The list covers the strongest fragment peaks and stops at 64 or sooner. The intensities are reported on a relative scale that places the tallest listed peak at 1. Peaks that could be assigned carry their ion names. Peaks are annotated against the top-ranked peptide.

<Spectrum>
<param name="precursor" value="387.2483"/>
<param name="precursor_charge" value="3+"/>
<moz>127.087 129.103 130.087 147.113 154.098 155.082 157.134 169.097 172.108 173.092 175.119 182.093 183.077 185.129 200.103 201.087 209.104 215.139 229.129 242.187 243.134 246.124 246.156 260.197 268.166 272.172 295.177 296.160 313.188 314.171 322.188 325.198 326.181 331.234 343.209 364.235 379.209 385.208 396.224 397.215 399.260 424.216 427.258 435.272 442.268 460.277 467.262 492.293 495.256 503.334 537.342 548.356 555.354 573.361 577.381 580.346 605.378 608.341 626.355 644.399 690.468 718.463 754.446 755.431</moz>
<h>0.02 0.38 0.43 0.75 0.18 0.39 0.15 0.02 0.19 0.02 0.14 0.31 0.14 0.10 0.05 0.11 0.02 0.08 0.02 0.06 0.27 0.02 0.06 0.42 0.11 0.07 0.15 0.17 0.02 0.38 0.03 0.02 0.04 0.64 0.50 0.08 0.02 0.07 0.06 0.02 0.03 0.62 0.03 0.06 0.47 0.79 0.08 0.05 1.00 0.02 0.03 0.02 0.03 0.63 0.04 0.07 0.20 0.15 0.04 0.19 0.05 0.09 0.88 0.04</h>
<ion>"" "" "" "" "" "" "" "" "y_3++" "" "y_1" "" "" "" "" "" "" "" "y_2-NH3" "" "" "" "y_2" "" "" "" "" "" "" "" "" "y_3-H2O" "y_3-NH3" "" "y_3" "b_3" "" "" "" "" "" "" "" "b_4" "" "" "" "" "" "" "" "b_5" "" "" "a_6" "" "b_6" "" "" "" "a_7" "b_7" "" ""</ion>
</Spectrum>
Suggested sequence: LLHALGLVPAR
Confidence: 0.90
PTMs: none
Theoretical neutral mass: 1158.7237 Da
Precursor mass error: -0.6 ppm
Share of listed intensity explained: 12%
Backbone bonds with an ion: 8 of 10
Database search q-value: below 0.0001
From protein: Protein transport protein Sec31A isoform X1 (LOC113497802, A0A7E5VYH3)
Position in protein: 774-784
Taxon: Trichoplusia ni
Neutral mass: 1158.723 Da

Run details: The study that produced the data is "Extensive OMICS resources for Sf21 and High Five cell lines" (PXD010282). The study covers Spodoptera frugiperda and Trichoplusia ni. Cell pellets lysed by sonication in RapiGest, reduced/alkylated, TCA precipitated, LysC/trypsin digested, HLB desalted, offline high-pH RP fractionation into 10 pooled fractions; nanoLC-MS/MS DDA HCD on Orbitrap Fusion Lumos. The sample: strain: High Five; material: cells; extract: tryptic peptides, high pH reversed-phase prefractionated; method: MaxQuant Andromeda peak list, HCD FTMS. Enzyme used for proteolysis: trypsin. Note that fragments of known charge are reported as if singly charged.